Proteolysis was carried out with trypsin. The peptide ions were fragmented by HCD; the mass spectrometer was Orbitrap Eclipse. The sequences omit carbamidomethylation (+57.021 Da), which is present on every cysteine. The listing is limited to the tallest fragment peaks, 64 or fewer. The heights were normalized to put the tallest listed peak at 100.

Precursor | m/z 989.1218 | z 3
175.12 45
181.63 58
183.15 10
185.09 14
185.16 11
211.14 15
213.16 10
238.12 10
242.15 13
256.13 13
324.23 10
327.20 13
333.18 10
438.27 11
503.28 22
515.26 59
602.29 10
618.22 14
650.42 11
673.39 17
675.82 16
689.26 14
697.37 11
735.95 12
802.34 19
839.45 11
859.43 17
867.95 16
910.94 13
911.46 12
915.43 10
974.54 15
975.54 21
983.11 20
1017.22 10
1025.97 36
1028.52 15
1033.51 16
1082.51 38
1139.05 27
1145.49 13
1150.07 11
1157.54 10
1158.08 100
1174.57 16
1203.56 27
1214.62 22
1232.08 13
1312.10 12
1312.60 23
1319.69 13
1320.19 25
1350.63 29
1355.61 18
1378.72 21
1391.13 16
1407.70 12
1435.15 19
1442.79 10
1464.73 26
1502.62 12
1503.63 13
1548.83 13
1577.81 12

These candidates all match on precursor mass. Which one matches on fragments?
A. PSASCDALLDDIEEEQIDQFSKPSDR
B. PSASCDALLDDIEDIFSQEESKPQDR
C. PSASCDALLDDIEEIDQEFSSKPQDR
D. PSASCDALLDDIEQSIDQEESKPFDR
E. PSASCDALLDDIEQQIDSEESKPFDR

B; PSASCDALLDDIEDIFSQEESKPQDR. The b and y ion matches total 17 for A, 24 for B, 18 for C, 17 for D and 17 for E.

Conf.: 99%
Peaks accounted for: 175.12 (y1); 185.09 (b2); 238.12 (b3-H2O); 256.13 (b3); 515.26 (y4); 602.29 (y10^2); 618.22 (b6); 675.82 (y11^2); 689.26 (b7); 802.34 (b8); 859.43 (y7); 910.94 (y15^2); 915.43 (b9); 983.11 (prec-H2O^3); 1025.97 (y17^2); 1082.51 (y18^2); 1139.05 (y19^2); 1145.49 (b11); 1174.57 (y20^2); 1203.56 (y10); 1232.08 (y21^2); 1312.10 (y22^2); 1312.60 (y22^2 13C); 1350.63 (y11); 1355.61 (y23^2); 1391.13 (y24^2); 1502.62 (b14); 1503.63 (b14 13C)
Another precursor seems to contribute: SVIQGLFQQGLMGIGIDAK, charge 2, m/z 988.04; its peaks: 333.18 (y3); 503.28 (y5); 673.39 (y7); 974.54 (y10)